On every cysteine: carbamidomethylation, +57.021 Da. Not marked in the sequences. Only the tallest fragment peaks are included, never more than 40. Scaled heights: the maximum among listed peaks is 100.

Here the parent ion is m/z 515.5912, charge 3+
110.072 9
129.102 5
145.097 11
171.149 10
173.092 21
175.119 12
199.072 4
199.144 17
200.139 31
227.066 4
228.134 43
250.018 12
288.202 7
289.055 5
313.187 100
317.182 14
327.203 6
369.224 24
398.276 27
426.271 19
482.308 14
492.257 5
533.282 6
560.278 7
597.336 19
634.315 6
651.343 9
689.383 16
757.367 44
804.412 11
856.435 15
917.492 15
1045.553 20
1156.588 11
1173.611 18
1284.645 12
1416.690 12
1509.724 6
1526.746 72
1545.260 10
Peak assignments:
175.119,y1 +R
533.282,y4 +PFN
689.383,y5 +R
804.412,y6 +D
917.492,y7 +L
1045.553,y8 +Q
1173.611,y9 +Q
651.343,y10 2+ +Q
1416.690,y11 +D
1156.588,y9-NH3
1284.645,y10-NH3
227.066,b2-NH3
Possible sequences:
  QDQQQLDRPFNR - near certain, 99%
Modified residues: none; Matched intensity: 21%; Backbone bonds with an ion: 9 of 11; Neutral mass: 1543.752 Da

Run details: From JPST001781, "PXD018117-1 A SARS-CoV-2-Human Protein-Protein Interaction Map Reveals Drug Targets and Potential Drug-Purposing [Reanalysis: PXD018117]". The peptides come from proteins digested with trypsin. Spectra were acquired on Q Exactive Plus.